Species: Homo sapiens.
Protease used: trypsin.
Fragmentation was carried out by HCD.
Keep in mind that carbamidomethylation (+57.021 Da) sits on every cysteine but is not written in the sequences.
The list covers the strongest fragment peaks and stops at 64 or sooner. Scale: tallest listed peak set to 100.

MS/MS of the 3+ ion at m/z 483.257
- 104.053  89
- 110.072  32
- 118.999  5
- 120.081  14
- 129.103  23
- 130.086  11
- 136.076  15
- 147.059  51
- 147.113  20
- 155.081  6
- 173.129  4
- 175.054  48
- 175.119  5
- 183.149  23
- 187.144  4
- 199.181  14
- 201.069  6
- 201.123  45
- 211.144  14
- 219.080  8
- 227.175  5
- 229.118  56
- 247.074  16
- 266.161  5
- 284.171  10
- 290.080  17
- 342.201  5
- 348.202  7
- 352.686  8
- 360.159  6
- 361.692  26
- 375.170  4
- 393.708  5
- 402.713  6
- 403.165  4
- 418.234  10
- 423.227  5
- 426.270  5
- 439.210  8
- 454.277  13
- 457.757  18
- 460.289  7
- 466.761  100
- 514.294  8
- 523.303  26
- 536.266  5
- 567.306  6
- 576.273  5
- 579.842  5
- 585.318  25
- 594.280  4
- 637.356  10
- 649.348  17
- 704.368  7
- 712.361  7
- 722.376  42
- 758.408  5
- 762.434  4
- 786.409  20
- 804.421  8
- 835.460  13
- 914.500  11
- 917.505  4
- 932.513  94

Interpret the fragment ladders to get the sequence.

Precursor (3+) at m/z 483.257: neutral mass 1446.749 Da.

From the C-terminus, the y series, with water plus one proton (19.018) as its origin:
y1 147.113: +128.095 = K
y2 284.171: +137.058 = H
y4 454.277: +170.106 = a gap consistent with A + V, or G + L/I
y5 585.318: +131.041 = M
y6 722.376: +137.058 = H
y7 835.460: +113.084 = L/I
y8 932.513: +97.053 = P
Going from the last y ion to the whole peptide (MH+): 515.24 = a gap, not read here

b series read N-terminus first; origin at a proton (1.007):
b 175.054: +174.047 = a gap consistent with S + S
b 290.080: +115.026 = D
b 403.165: +113.085 = L/I

Given the precursor mass, the b ion at 403.165 and the y ion at 932.513 break bonds that are 113.09 apart: L/I

The steps fix (174.047 Da)DLLPLHM(170.106 Da)HK, where a mass stands for residues that they leave open. Mass does not tell L from I, so L stands for either.

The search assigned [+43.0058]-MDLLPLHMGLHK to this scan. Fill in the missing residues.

Gap 174.047 -> [+43.0058]-M (174.046)
Gap 170.106 -> GL (170.106)
Peptide mass: 1446.748 Da (calculated).

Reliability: 99%
Marked peaks: 104.053 [immonium M] | 110.072 [immonium H] | 129.103 [y1-18] | 130.086 [y1-17] | 147.059 [a1] | 147.113 [y1] | 175.054 [b1] | 183.149 [int LP-28] | 199.181 [int LL-28] | 201.123 [int DL-28] | 211.144 [int LP] | 227.175 [int LL] | 229.118 [int DL] | 266.161 [y2-18] | 284.171 [y2] | 290.080 [b2] | 342.201 [int DLL] | 348.202 [int PLH] | 361.692 [y6^2] | 375.170 [a3] | 403.165 [b3] | 418.234 [y7^2] | 439.210 [int LHMG] | 454.277 [y4] | 466.761 [y8^2] | 523.303 [y9^2] | 536.266 [int PLHMG] | 579.842 [y10^2] | 585.318 [y5] | 637.356 [y11^2] | 649.348 [int PLHMGL] | 722.376 [y6] | 835.460 [y7] | 932.513 [y8]